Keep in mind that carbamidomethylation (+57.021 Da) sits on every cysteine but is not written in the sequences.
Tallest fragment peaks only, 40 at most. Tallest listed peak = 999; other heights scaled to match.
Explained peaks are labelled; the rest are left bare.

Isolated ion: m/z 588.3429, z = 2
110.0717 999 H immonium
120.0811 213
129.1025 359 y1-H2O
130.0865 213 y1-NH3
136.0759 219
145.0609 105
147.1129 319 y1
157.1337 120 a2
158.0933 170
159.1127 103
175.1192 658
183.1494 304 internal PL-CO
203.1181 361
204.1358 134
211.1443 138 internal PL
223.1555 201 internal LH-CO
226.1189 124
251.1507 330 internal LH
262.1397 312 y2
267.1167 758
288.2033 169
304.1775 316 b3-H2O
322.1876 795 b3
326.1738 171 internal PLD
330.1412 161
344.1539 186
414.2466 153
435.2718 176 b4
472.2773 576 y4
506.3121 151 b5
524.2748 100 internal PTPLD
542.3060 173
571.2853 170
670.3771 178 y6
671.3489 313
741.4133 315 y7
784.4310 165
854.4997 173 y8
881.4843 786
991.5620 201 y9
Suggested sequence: ALHLAPTPLDK [0.99]
Molecular formula: C54H90N14O15
Calculated monoisotopic mass: 1174.6710 Da
Cleavages seen: 7 of 10
Observed mass: 1174.671 Da
Order not shown by the fragments: A1-L2, P6-T7, P8-L9

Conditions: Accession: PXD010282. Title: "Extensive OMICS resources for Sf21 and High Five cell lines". The study covers Spodoptera frugiperda and Trichoplusia ni. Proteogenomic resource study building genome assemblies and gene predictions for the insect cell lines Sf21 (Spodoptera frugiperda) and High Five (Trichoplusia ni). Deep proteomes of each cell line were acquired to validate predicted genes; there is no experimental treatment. Sample conditions: strain: Sf21; material: cells; extract: tryptic peptides, high pH reversed-phase prefractionated; method: MaxQuant Andromeda peak list, HCD FTMS. The proteins had been digested by trypsin. Peaks come from MaxQuant's processed lists, in which most multiply charged fragments are given as 1+.